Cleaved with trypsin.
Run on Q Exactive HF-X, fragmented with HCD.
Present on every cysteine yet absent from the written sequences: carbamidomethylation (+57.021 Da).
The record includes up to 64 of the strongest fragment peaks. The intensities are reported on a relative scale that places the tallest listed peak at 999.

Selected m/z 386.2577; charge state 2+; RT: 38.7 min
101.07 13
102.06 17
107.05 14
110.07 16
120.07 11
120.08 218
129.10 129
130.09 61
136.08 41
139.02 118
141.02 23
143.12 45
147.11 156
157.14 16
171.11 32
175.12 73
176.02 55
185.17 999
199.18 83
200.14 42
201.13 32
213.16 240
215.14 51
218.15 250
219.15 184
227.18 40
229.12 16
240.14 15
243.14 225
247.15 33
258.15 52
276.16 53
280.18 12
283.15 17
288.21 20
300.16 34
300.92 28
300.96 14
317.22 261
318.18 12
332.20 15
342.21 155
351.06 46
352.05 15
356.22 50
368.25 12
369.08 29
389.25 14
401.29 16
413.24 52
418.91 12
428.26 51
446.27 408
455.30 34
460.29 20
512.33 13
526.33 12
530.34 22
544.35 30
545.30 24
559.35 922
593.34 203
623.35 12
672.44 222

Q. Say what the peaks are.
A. [(147.11, "y1 +K"), (218.15, "y2 +A"), (317.22, "y3 +V"), (446.27, "y4 +E"), (559.35, "y5 +I"), (280.18, "y5++"), (672.44, "y6 +I"), (213.16, "b2 +VI"), (455.30, "b4 +IE"), (129.10, "y1-H2O"), (130.09, "y1-NH3"), (200.14, "y2-H2O"), (201.13, "y2-NH3"), (428.26, "y4-H2O"), (185.17, "a2"), (143.12, "internal-VA-CO"), (171.11, "internal-VA"), (199.18, "internal-II-CO"), (215.14, "internal-IE-CO"), (227.18, "internal-II"), (229.12, "internal-EV"), (243.14, "internal-IE"), (300.16, "internal-EVA"), (342.21, "internal-IEV"), (356.22, "internal-IIE"), (413.24, "internal-IEVA"), (102.06, "immonium E")]

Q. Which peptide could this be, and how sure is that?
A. VIIEVAK, probability 99%

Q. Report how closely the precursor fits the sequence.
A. Taking 386.2524 as the calculated m/z, the error equals +13.8 ppm.